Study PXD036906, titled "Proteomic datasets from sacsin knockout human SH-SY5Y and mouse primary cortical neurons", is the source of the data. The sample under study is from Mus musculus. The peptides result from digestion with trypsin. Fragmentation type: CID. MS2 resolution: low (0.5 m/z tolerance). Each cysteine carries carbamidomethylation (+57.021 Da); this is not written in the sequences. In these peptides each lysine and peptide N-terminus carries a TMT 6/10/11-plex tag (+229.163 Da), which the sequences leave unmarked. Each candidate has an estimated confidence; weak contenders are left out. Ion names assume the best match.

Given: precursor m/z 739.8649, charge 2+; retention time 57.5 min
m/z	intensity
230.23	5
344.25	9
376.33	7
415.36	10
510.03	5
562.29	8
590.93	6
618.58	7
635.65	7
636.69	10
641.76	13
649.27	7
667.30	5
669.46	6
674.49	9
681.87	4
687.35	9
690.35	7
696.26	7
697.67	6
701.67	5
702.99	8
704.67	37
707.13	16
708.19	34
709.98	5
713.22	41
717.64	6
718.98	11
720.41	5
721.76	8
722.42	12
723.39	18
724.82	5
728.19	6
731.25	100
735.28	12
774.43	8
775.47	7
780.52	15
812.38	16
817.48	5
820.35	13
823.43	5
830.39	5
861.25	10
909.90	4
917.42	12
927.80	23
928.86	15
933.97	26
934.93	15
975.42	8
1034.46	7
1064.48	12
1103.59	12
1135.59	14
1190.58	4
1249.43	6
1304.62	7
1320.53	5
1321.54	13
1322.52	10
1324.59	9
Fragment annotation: 376.33 -> y_3+; 667.30 -> y_5+; 830.39 -> y_6+; 917.42 -> y_7+; 1064.48 -> y_8+; 1135.59 -> y_9+; 344.25 -> b_1+; 415.36 -> b_2+; 562.29 -> b_3+; 975.42 -> b_6+; 1103.59 -> b_7+; 1190.58 -> b_8+; 1304.62 -> b_9+; 812.38 -> b_5+ or y_6-H2O+; 731.25 -> precursor-H2O++
Best candidate: NAFSYYQSNR, 0.99
Modified residues: only the fixed ones
Theoretical neutral mass: 1477.7153 Da
Precursor error: -0.0 ppm
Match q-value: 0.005
Neutral mass: 1477.715 Da
Residues whose order the peaks leave open: none